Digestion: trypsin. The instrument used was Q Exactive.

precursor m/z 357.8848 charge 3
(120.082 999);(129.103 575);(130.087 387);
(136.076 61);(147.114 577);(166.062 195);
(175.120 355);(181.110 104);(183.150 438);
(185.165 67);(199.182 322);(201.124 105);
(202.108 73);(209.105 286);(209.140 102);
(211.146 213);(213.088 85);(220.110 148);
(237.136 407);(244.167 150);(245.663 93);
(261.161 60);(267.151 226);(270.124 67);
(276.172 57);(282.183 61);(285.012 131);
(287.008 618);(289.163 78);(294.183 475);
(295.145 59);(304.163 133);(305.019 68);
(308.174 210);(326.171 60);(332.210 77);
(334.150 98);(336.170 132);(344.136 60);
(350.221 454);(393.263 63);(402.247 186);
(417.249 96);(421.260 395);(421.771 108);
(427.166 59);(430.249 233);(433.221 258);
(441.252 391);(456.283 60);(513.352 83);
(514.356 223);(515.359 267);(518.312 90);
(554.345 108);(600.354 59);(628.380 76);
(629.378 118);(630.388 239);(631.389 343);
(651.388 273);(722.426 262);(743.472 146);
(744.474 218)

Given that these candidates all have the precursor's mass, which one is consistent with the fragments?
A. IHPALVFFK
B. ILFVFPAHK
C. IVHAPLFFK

C. The number of matched b and y ions is 4 for A, 1 for B and 10 for C.

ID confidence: very strong
Assigned peaks: 147.114 is y1 | 294.183 is y2 | 441.252 is y3 | 554.345 is y4 | 651.388 is y5 | 722.426 is y6 | 430.249 is y7²⁺ | 350.221 is b3 | 421.260 is b4 | 518.312 is b5 | 631.389 is b6 | 129.103 is y1-H2O | 130.087 is y1-NH3 | 276.172 is y2-H2O | 332.210 is b3-H2O | 185.165 is a2 | 393.263 is a4 | 282.183 is int(APL) | 308.174 is int(VHA) | 120.082 is imm(F)